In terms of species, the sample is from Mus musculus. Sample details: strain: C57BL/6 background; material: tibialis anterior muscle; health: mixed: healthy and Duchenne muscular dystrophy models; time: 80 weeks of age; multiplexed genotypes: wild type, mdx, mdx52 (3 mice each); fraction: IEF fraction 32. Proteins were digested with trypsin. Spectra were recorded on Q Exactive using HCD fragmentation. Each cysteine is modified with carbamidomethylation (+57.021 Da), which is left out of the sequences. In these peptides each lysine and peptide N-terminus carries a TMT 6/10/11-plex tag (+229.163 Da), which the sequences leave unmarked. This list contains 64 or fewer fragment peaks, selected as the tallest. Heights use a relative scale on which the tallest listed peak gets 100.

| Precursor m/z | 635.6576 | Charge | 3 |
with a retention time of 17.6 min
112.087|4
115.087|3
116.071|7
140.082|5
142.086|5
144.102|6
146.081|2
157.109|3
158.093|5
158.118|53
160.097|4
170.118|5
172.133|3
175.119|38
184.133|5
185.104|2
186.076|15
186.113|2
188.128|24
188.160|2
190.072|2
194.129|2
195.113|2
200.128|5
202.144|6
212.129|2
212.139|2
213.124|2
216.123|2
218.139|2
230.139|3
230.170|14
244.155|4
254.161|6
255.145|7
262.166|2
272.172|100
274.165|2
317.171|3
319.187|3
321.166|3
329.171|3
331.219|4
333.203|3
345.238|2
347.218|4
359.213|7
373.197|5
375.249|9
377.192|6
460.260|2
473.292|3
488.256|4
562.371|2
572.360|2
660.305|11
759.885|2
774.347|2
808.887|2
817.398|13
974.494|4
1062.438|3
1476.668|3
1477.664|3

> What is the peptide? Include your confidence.
EEGDNCQVKDPR [99%]

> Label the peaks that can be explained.
- y1, 175.12
- y2, 272.17
- b1, 359.21
- b2, 488.26
- b4, 660.31
- b5, 774.35
- b7, 1062.44
- b9^2, 759.89
- b10^2, 817.40
- y1-H2O, 157.11
- y1-NH3, 158.09
- y2-H2O, 254.16
- y2-NH3, 255.15
- b10-NH3^2, 808.89
- a1, 331.22
- a2, 460.26
- internal KD, 473.29
- internal VKD, 572.36
- imm(R-NH3), 112.09
- tag ion, 230.17

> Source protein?
Cation-independent mannose-6-phosphate receptor (Igf2r, Q07113), residues 1215 to 1226.

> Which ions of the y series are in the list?
y1 and y2.

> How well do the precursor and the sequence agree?
Theoretical m/z 635.6561; mass error +2.4 ppm.